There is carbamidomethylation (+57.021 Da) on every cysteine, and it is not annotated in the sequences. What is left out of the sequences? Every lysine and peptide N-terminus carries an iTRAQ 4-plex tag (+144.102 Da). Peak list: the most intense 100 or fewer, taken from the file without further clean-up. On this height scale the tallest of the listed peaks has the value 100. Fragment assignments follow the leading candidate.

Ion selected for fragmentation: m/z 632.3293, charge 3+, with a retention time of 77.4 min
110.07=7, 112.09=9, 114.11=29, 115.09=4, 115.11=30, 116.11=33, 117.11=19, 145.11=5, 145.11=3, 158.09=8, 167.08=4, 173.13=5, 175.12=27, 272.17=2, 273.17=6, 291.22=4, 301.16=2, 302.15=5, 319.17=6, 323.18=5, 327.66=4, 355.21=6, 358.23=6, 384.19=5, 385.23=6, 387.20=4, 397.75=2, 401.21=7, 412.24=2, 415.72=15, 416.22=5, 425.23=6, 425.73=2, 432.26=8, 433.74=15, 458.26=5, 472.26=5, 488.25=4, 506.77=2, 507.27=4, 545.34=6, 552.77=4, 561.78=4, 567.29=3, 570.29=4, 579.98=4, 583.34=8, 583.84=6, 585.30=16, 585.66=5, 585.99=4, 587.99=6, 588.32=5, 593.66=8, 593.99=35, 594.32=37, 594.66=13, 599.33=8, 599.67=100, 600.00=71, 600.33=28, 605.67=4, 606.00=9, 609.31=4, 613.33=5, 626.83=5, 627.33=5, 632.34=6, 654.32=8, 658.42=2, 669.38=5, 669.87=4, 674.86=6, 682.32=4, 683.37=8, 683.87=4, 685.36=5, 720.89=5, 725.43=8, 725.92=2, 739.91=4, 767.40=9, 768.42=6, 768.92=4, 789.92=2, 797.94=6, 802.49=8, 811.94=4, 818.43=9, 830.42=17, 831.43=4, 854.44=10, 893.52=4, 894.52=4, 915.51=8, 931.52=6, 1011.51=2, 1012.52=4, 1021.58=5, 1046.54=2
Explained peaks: 112.09 is imm(R-NH3); 114.11 is reporter; 115.11 is reporter; 116.11 is reporter; 117.11 is reporter; 145.11 is intact tag; 158.09 is y1-NH3; 175.12 is y1; 301.16 is y3-H2O; 302.15 is y3-NH3; 319.17 is y3; 358.23 is b2; 412.24 is b3-NH3; 432.26 is y4; 433.74 is b7-H3PO4++; 545.34 is y5; 570.29 is b10-H3PO4++; 599.67 is parent-H3PO4+++; 600.00 is parent-H3PO4+++ M+1; 600.33 is parent-H3PO4+++ M+2; 626.83 is b11-H3PO4++; 627.33 is b11-H3PO4++ M+1; 658.42 is y6; 683.37 is b12-H3PO4++; 683.87 is b12-H3PO4++ M+1; 739.91 is b13-H3PO4++; 768.42 is b14-H3PO4++; 768.92 is b14-H3PO4++ M+1; 802.49 is y8; 811.94 is b15-H3PO4++; 931.52 is y9; 1046.54 is y10
Candidates, best first:
  GRAPS[Phospho]RDEGSLLLGSR (99%)
Molecular formula: C72[13C]3H132N26[15N]O28P; Calculated mass: 1893.9544 Da; Share of listed intensity explained: 51%; Protein match: Leucine-rich repeat-containing protein 41 (Lrrc41, Q8K1C9); Protein positions: 272-287; Taxon: Mus musculus; Precursor neutral mass: 1893.966 Da; Residues the ladder does not order: G1-R2, A3-R6, G9-S10, G14-S15

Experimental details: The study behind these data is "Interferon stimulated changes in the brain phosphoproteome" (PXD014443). This sample is of Mus musculus origin. Sample conditions: material: primary astrocytes; extract: singly phosphorylated peptides; fraction: 2. The proteins were cleaved with trypsin. Mass spectrometer: Q Exactive.